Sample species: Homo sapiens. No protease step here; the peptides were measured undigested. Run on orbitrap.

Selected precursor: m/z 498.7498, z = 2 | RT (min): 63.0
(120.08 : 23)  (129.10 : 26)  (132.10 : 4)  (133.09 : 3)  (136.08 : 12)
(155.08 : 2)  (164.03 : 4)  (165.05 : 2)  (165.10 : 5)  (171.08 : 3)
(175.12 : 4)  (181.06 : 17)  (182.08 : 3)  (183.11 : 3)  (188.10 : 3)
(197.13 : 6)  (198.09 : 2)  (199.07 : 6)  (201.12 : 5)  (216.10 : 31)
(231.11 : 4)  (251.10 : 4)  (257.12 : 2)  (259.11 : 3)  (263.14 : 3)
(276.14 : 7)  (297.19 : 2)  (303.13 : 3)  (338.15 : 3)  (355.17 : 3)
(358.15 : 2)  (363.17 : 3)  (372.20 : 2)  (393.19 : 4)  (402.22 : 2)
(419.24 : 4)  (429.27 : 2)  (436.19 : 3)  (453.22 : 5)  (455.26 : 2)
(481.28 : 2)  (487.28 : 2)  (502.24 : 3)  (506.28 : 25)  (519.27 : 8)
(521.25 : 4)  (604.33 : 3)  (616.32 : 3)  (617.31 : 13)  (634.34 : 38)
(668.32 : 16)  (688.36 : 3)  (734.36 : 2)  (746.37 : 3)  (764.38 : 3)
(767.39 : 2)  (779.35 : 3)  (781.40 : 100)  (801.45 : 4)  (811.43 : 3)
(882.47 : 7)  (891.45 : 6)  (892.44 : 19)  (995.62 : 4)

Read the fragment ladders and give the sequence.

Neutral mass 995.485 Da (precursor m/z 498.7498, 2+).

With water plus a proton (19.018) as the starting point, the y ladder from the C-terminus reads:
y1 132.10: +113.08 = L/I
y2 263.14: +131.04 = M
y3 419.24: +156.10 = R
y4 506.28: +87.04 = S
y5 634.34: +128.06 = Q
y6 781.40: +147.06 = F
Going from the last y ion to the whole peptide (MH+): 215.09 = a mass that would fit N + T, or Q + S

b series, read from the N-terminus, beginning at a proton (1.007):
b2 216.10: +215.09 = a mass that would fit N + T, or Q + S
b3 363.17: +147.07 = F
b(n) 734.36: +371.19 = a gap (residues unknown)
Going from the last b ion to the whole peptide (MH+ minus water): 244.12 = a mass that would fit F + P, or L/I + M

What the steps support is {215.09}FQSRML; they leave the rest open. Each L may be isoleucine.

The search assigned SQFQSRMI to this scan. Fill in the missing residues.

Gap 215.09 -> SQ (215.091)
Calculated mass 995.486 Da; observed 995.485 Da.

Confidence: very high, 99%
Identified fragments: 781.40 = y6; 634.34 = y5; 216.10 = b2; 506.28 = y4; 120.08 = immonium F; 892.44 = y7-NH3; 617.31 = y5-NH3; 519.27 = internal-FQSR; 276.14 = internal-QF; 199.07 = b2-NH3; 891.45 = y7-H2O; 419.24 = y3; 132.10 = y1; 188.10 = a2; 764.38 = y6-NH3; 616.32 = y5-H2O; 263.14 = y2; 363.17 = b3; 198.09 = b2-H2O; 734.36 = b6; 372.20 = internal-QSR; 402.22 = y3-NH3